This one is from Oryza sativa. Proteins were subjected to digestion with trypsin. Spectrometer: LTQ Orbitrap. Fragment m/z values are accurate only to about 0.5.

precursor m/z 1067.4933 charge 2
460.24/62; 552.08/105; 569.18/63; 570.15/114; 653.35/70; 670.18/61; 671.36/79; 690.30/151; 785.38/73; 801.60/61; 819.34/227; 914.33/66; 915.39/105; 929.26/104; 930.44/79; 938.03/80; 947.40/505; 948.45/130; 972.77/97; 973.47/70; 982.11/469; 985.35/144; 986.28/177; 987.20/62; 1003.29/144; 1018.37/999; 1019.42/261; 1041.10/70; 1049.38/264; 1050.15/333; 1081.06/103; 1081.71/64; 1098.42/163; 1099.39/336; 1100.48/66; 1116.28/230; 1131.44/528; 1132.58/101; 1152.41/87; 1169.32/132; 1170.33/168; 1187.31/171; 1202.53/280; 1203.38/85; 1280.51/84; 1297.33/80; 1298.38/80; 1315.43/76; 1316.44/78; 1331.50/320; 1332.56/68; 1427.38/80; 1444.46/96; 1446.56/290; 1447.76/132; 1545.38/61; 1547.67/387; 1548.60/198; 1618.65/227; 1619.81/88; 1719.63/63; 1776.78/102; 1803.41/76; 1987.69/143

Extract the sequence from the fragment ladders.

The precursor has m/z 1067.4933 and charge 2+, which gives a neutral mass of 2132.972 Da.

The y series is read from the C-terminus and starts from water plus a proton (19.018):
y 460.24: +441.22 = an unassigned stretch
y 690.30: +230.06 = possibly D + D, or E + T, or M + V
y 819.34: +129.04 = E
y 947.40: +128.06 = K/Q
y 1018.37: +70.97 = A
y 1131.44: +113.07 = L/I
y 1202.53: +71.09 = A
y 1331.50: +128.97 = E
y 1446.56: +115.06 = D
y 1547.67: +101.11 = T
y 1618.65: +70.98 = A
y 1719.63: +100.98 = T
y 1776.78: +57.15 = G
Between the last y ion and the whole peptide (MH+): 357.20 = an unassigned stretch

From the N-terminus, the b series, with one proton (1.007) as its origin:
b 1003.29: +1002.28 = an unassigned stretch
b 1116.28: +112.99 = L/I
b 1187.31: +71.03 = A
b 1315.43: +128.12 = K/Q
b 1444.46: +129.03 = E
b 1987.69: +543.23 = an unassigned stretch
The last b ion falls 128.28 short of MH+ minus water, which corresponds to K/Q

b 1987.69 plus y 460.24 differs from the neutral mass plus two protons by 312.94 = an unassigned stretch

Result: [gap 357.20]GTATDEALA(K/Q)E[gap 230.06][gap 312.94](K/Q), incomplete where a mass is shown. Leu and Ile weigh the same, so both are written L.

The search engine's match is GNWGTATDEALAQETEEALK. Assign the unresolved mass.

- GNW: calculated 357.144, observed 357.20
- TE: calculated 230.090, observed 230.06
- EAL: calculated 313.164, observed 312.94
Whole peptide: calculated 2132.986 Da, measured 2132.972.

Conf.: 99%
Annotation: y_4 at 460.24, y_6 +TE at 690.30, y_7 +E at 819.34, y_8 +Q at 947.40, y_9 +A at 1018.37, y_10 +L at 1131.44, y_11 +A at 1202.53, y_12 +E at 1331.50, y_13 +D at 1446.56, y_14 +T at 1547.67, y_15 +A at 1618.65, y_16 +T at 1719.63, y_17 +G at 1776.78, y_18^2+ +W at 982.11, b_10 at 1003.29, b_11 +L at 1116.28, b_12 +A at 1187.31, b_13 +Q at 1315.43, b_14 +E at 1444.46, b_19 at 1987.69, y_8-H2O at 929.26, b_6-H2O at 569.18, b_6-NH3 at 570.15, b_7-H2O at 670.18, b_8-H2O at 785.38, b_9-H2O at 914.33, b_10-H2O at 985.35, b_10-NH3 at 986.28, b_11-H2O at 1098.42, b_11-NH3 at 1099.39, b_12-H2O at 1169.32, b_12-NH3 at 1170.33, y_8-H2O isotope at 930.44, y_8 isotope at 948.45, b_10-NH3 isotope at 987.20, y_9 isotope at 1019.42, b_11-NH3 isotope at 1100.48, y_10 isotope at 1132.58, y_11 isotope at 1203.38, b_13 isotope at 1316.44, y_12 isotope at 1332.56, y_13 isotope at 1447.76, y_14 isotope at 1548.60, y_15 isotope at 1619.81